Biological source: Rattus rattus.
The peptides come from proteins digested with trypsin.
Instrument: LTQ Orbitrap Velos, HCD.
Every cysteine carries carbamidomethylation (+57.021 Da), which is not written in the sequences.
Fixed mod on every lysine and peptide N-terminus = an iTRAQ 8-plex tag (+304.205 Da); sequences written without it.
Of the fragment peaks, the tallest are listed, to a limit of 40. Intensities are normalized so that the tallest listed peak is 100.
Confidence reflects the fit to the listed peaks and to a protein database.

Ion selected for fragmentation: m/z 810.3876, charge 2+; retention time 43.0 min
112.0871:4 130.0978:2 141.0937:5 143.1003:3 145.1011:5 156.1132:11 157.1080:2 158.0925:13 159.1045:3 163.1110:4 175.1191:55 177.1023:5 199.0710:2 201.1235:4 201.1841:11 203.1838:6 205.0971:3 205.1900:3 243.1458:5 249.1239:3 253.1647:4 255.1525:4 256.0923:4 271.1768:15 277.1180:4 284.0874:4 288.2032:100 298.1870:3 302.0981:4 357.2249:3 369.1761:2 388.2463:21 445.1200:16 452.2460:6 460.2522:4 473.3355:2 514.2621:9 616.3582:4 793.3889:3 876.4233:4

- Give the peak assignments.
  y1+ +R 175.12
y2+ +I 288.20
y4+ +GD 460.25
y7+ +GFE 793.39
b1+ +M(ox) 452.25
y1-H2O+ 157.11
y1-NH3+ 158.09
y2-NH3+ 271.18
y8-CH4SO+ 876.42
b3-CH4SO+ 616.36
int. GF-CO 177.10
int. GF 205.10
int. FE-CO 249.12
int. FE 277.12
int. EGD-H2O 284.09
int. EGD 302.10
immonium R-NH3 112.09

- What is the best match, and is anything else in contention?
  M(ox)IDM(ox)GFEGDIR
Estimated confidence: secure
Not ruled out: nothing close